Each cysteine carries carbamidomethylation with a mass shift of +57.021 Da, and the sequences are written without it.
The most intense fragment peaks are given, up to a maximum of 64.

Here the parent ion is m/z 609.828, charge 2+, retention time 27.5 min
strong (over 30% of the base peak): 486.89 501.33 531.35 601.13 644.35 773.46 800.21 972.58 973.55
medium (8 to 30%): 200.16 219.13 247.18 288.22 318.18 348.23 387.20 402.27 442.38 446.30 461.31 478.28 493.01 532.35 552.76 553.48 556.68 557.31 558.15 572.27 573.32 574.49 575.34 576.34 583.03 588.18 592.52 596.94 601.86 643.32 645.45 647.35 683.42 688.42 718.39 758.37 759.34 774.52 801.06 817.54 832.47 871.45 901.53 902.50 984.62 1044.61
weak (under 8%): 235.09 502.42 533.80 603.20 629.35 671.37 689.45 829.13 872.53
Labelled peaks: 288.22 = y2 | 402.27 = y3 | 531.35 = y4 | 644.35 = y5 | 773.46 = y6 | 901.53 = y7 | 972.58 = y8 | 486.89 = y8++ | 247.18 = b2 | 318.18 = b3 | 446.30 = b4 | 688.42 = b6 | 817.54 = b7 | 1044.61 = b9 | 557.31 = b5-H2O | 671.37 = b6-NH3 | 219.13 = a2 | 601.13 = prec-H2O++ | 532.35 = y4 13C | 645.45 = y5 13C | 689.45 = b6 13C | 774.52 = y6 13C | 902.50 = y7 13C | 973.55 = y8 13C
Peptide call: FVAQEIENLR
Match probability: 99%
Formula: C54H87N15O17
Cleavages seen: 8 of 9
Order taken from the database: F1-V2

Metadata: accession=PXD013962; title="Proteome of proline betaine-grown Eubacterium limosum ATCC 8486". The sample comes from Eubacterium limosum. Conditions of this sample: strain: ATCC 8486; material: cells; medium: defined medium with 50 mM proline betaine; treatment: growth substrate proline betaine. The protease used was trypsin. Measurements were performed with Orbitrap Fusion as the instrument. Fragments were measured at unit resolution, so match them within 0.5 m/z.